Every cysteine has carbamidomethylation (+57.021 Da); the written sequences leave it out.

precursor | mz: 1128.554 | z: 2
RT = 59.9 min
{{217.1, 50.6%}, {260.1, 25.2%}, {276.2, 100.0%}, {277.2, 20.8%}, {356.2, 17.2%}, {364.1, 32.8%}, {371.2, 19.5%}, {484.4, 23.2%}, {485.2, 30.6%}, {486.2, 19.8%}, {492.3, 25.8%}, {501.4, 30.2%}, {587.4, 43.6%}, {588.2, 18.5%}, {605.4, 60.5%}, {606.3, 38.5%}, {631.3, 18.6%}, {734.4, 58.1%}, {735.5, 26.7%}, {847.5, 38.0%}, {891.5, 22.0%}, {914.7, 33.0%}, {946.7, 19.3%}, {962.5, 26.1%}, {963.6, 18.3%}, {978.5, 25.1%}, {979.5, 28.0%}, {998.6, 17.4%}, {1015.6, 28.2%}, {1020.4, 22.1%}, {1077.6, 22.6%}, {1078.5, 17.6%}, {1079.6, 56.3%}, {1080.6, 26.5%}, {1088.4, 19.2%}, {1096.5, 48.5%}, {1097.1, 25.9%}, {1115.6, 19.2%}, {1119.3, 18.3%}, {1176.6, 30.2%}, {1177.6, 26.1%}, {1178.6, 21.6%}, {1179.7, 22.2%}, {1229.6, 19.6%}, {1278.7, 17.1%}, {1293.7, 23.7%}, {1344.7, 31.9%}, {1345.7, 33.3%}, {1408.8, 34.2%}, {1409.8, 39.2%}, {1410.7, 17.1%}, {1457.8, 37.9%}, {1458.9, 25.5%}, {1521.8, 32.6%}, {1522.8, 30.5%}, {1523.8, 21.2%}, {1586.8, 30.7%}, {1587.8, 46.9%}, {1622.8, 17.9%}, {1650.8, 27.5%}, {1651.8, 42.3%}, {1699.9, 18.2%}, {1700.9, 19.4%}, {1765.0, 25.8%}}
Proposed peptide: SEFKLELDDVTSNM[Oxidation]EQIIK via the M+1 peak
Est. probability: 25%
Alternatives: SEFKLELDDVTSN[Deamidated]M[Oxidation]EQIIK - 5%
Ions assigned, assuming the first:
- 605.4: b5
- 734.4: b6
- 1079.6: y9
- 217.1: b2
- 587.4: b5-H2O
- 847.5: b7
- 1408.8: y12
- 364.1: b3
- 1521.8: y13
- 1522.8: y13 isotope
- 501.4: y4
- 1176.6: b10
- 1650.8: y14
- 735.5: b6 isotope
- 1080.6: y9 isotope
- 962.5: b8
- 1177.6: b10 isotope
- 492.3: b4
- 978.5: y8
- 1293.7: y11
- 484.4: y4-NH3
- 1077.6: b9
- 891.5: y7
- 1178.6: y10
- 946.7: y16(2+)
- 588.2: b5-H2O isotope
- 963.6: b8 isotope
- 1119.3: precursor-H2O(2+)
- 1078.5: b9 isotope
- 998.6: b17(2+)

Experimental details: The sample is from Homo sapiens. Experimental condition: material: skeletal muscle biopsy; clinical group: healthy (no neuromuscular disorder); extract: whole tissue protein lysate, tryptic digest. Protease: trypsin. Acquired on Orbitrap Fusion Lumos with HCD. Fragment m/z values are accurate only to about 0.5.